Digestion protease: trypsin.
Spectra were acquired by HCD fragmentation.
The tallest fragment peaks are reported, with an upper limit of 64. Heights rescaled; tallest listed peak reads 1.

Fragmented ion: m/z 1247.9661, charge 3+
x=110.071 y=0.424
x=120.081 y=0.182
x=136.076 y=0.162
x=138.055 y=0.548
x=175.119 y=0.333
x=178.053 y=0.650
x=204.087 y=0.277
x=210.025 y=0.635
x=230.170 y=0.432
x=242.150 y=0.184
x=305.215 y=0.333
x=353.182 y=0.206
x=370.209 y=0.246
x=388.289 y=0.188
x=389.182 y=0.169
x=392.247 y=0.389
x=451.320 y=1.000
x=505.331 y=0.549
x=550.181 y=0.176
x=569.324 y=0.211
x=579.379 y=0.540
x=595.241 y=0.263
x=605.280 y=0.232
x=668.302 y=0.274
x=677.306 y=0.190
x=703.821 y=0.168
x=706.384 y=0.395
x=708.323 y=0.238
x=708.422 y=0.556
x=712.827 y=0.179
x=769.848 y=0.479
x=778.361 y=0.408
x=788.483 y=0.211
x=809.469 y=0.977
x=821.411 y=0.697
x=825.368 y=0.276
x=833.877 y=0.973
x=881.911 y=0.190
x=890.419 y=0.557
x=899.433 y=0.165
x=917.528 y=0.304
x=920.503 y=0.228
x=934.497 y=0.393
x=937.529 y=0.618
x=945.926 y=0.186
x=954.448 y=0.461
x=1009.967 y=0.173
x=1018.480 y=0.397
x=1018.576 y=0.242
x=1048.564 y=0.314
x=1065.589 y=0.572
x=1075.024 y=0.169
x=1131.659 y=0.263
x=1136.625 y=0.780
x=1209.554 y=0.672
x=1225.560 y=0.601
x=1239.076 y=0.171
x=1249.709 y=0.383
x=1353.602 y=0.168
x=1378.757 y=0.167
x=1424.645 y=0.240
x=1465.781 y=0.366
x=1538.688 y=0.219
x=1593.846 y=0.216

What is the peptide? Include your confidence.
[TMTpro]-TYHDLC[Carbamidomethyl]DGSANQLQQLQSELAQQTEQK[TMTpro]
Match probability: 99%
Runners-up: none

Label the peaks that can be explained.
y1 = 451.320, y2 = 579.379, y3 = 708.422, y4 = 809.469, y5 = 937.529, y6 = 1065.589, y7 = 1136.625, y8 = 1249.709, y9 = 1378.757, y10 = 1465.781, y11 = 1593.846, b2 = 569.324, b3 = 706.384, b4 = 821.411, b5 = 934.497, b7 = 1209.554, b7^2 = 605.280, b9 = 1353.602, b9^2 = 677.306, b10 = 1424.645, b10^2 = 712.827, b11 = 1538.688, b11^2 = 769.848, b12^2 = 833.877, b13^2 = 890.419, b14^2 = 954.448, b15^2 = 1018.480, b16^2 = 1075.024, y5-NH3 = 920.503, y6-NH3 = 1048.564, b9-H2O^2 = 668.302, b10-H2O^2 = 703.821, b12-NH3^2 = 825.368, b13-NH3^2 = 881.911, b15-NH3^2 = 1009.967, int QL = 242.150, int QLQ = 370.209, H immonium = 110.071, Y immonium = 136.076, cleaved tag = 305.215

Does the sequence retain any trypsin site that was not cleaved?
No.

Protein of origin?
Microtubule-actin cross-linking factor 1, isoforms 1/2/3/4 (Macf1, Q9QXZ0, Mus musculus), residues 1517 to 1543.

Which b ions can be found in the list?
b2, b3, b4, b5, b7, b9, b10, b11, b12, b13, b14, b15 and b16.

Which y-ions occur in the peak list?
y1, y2, y3, y4, y5, y6, y7, y8, y9, y10 and y11.